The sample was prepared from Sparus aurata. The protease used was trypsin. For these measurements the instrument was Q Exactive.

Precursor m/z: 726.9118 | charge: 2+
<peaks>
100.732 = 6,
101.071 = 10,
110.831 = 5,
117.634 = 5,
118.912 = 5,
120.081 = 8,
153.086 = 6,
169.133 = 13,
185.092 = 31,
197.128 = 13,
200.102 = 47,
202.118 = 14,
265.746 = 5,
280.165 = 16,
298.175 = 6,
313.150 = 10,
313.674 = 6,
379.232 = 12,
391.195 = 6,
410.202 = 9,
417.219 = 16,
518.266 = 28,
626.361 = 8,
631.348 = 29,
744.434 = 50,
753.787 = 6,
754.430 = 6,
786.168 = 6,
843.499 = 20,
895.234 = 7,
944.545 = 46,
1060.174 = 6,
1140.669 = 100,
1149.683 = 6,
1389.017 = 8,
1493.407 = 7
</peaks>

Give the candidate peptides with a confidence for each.
[Acetyl]-AAQPVTVLITGANR
ID confidence: 0.99

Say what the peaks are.
* 101.071 = imm Q
* 169.133 = internal-PV-CO
* 185.092 = b2
* 197.128 = internal-PV
* 200.102 = internal-AQ
* 280.165 = internal-PVT-H2O
* 298.175 = internal-PVT
* 313.150 = b3
* 410.202 = b4
* 417.219 = y4
* 518.266 = y5
* 631.348 = y6
* 744.434 = y7
* 843.499 = y8
* 944.545 = y9
* 1140.669 = y11

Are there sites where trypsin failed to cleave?
Missed cleavages: none.

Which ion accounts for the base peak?
The peak at m/z 1140.669 is the ion y11, which here means the last 11 residues (PVTVLITGANR), charge 1+.

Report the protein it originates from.
C-factor-like (LOC115575891, A0A671YWT2), residues 2 to 15; the same sequence is also encoded elsewhere (other genes: 3).

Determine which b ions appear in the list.
b2, b3 and b4.